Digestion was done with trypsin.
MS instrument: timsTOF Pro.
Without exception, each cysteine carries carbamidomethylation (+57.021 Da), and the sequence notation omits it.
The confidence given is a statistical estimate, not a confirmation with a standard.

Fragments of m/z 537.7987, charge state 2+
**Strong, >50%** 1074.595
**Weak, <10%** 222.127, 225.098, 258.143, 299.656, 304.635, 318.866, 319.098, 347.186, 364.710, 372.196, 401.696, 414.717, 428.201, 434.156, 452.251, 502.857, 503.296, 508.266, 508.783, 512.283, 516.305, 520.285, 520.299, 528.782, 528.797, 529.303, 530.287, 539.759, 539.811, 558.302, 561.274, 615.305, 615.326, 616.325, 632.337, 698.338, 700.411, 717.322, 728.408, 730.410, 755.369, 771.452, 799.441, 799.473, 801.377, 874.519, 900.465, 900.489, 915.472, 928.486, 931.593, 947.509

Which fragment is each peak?
347.186 → y3 +AEK
558.302 → b5
615.326 → b6 +G
728.408 → b7 +L
364.710 → b7 2+
799.441 → b8 +A
928.486 → b9 +E
258.143 → y2-H2O
900.489 → y9-H2O
299.656 → b6-NH3 2+
700.411 → a7
771.452 → a8
528.797 → parent-H2O 2+
1074.595 → parent
529.303 → parent-H2O 2+ iso1

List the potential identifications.
RTAQTGLAEK (0.98)

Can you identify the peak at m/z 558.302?
It is b5 at m/z 558.302: the first 5 residues (RTAQT), charge 1+.